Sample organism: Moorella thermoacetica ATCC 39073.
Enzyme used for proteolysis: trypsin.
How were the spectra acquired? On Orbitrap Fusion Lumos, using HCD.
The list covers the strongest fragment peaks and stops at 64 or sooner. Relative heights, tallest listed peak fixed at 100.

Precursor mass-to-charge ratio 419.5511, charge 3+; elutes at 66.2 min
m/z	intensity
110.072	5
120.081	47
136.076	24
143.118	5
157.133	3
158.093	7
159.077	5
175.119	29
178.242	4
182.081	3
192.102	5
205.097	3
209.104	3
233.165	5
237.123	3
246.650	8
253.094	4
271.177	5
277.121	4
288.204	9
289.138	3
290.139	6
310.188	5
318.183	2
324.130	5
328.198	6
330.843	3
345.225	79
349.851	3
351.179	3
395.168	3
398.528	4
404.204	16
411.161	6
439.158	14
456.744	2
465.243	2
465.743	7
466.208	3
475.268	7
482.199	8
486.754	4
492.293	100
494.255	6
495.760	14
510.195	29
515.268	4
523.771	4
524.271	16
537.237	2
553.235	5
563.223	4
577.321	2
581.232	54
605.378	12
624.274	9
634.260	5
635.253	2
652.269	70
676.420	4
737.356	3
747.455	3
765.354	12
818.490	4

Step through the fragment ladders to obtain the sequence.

For precursor m/z 419.5511 and charge 3+: neutral mass 1255.631 Da.

y ladder, read from the C-terminal end, beginning with water plus a proton (19.018):
y1 175.119: +156.101 = R
y2 288.204: +113.085 = L/I
y3 345.225: +57.021 = G
y4 492.293: +147.068 = F
y5 605.378: +113.085 = L/I
y6 676.420: +71.042 = A
y7 747.455: +71.035 = A
y8 818.490: +71.035 = A
Step from the last y ion to MH+: 438.15 = a stretch of undetermined residues

Start at 1.007 (a proton) and follow the b series from the N-terminus:
b? 439.158: +438.151 = a stretch of undetermined residues
b? 510.195: +71.037 = A
b? 581.232: +71.037 = A
b? 652.269: +71.037 = A
b? 765.354: +113.085 = L/I

These singly charged ions give only part of the sequence: [438.151]AAALFGLR. I and L are not distinguished.

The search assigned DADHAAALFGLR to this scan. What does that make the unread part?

438.151 = DADH (calculated 438.150)
Calculated mass 1255.631 Da; observed 1255.631 Da.

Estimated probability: 0.99
Fragment ions: 110.072 = Imm-H, 120.081 = Imm-F, 158.093 = y1-NH3, 159.077 = a2, 175.119 = y1, 205.097 = internal-FG, 209.104 = internal-HA, 246.650 = y4++, 253.094 = internal-DH, 271.177 = y2-NH3, 288.204 = y2, 318.183 = internal-LFG, 324.130 = internal-ADH, 328.198 = y3-NH3, 345.225 = y3, 351.179 = internal-HAAA, 395.168 = internal-ADHA, 411.161 = a4, 439.158 = b4, 475.268 = y4-NH3, 482.199 = a5, 492.293 = y4, 510.195 = b5, 553.235 = a6, 563.223 = b6-H2O, 581.232 = b6, 605.378 = y5, 624.274 = a7, 634.260 = b7-H2O, 652.269 = b7, 676.420 = y6, 737.356 = a8, 747.455 = y7, 765.354 = b8, 818.490 = y8